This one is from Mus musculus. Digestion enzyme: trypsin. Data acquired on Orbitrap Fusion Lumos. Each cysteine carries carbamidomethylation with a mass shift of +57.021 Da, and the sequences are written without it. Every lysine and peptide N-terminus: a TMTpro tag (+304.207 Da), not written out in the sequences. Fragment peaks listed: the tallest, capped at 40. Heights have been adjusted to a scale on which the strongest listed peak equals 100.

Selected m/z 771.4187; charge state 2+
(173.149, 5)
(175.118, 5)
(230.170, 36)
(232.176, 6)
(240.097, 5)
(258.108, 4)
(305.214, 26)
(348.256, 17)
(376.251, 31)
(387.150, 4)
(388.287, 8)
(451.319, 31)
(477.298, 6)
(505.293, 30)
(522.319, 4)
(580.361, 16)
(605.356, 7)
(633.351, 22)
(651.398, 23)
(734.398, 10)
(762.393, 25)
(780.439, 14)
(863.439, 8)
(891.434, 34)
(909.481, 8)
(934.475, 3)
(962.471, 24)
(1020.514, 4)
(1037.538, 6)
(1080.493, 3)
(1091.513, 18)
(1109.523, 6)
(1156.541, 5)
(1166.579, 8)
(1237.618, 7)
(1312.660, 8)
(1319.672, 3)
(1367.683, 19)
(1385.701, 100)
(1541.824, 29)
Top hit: AEQEEAEK 0.99
Chemical formula: C53[13C]14H110N12[15N]4O24; Matched intensity: 66%; Protein match: Ribosome biogenesis regulatory protein homolog (Rrs1, Q9CYH6); Precursor neutral mass: 1540.823 Da
Fragment matches:
mz,ion
240.097,internal-EQ-H2O
258.108,internal-EQ
305.214,cleaved tag
348.256,a1
376.251,b1
387.150,internal-EQE
451.319,y1
477.298,a2
505.293,b2
580.361,y2
605.356,a3
633.351,b3
651.398,y3
734.398,a4
762.393,b4
780.439,y4
863.439,a5
891.434,b5
909.481,y5
934.475,a6
962.471,b6
1020.514,y6-NH3
1037.538,y6
1091.513,b7
1166.579,y7
1541.824,precursor